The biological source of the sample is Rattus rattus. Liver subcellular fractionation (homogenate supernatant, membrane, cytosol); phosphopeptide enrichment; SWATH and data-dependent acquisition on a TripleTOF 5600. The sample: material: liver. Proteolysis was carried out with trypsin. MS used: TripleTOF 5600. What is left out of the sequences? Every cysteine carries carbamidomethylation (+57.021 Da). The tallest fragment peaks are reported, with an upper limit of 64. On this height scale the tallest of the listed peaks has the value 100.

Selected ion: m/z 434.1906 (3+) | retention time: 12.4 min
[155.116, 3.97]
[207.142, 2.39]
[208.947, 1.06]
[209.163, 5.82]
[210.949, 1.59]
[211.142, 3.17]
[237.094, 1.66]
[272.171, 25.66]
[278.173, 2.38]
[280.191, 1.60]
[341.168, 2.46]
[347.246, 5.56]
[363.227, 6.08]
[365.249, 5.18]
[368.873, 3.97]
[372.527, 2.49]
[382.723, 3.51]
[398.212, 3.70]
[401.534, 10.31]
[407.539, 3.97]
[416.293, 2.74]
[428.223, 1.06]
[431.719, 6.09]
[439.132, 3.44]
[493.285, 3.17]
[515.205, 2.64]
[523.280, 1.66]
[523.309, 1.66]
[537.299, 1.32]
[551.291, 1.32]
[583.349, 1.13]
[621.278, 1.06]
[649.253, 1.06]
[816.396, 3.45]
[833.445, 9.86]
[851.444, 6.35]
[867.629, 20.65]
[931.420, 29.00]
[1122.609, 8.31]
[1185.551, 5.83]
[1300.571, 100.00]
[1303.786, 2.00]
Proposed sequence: DRS[+79.9663]PIRGS[+79.9663]PR - 0.99
Modified residues: phosphorylation on S3 and phosphorylation on S8
Formula: C46H83N19O21P2
From protein: Nuclear receptor coactivator 5 (Ncoa5, A0A8I6AHM9)
Stretches of unproven order: R2-S3, P4-S8, P9-R10
Matched peaks: {"y2": 272.17, "y7-H3PO4²⁺": 382.72, "y4-H3PO4": 398.21, "prec-H3PO4³⁺": 401.53, "y7²⁺": 431.72, "b3": 439.13, "b8²⁺": 515.21, "b5-H3PO4": 551.29, "b8-H3PO4": 931.42, "y9": 1185.55}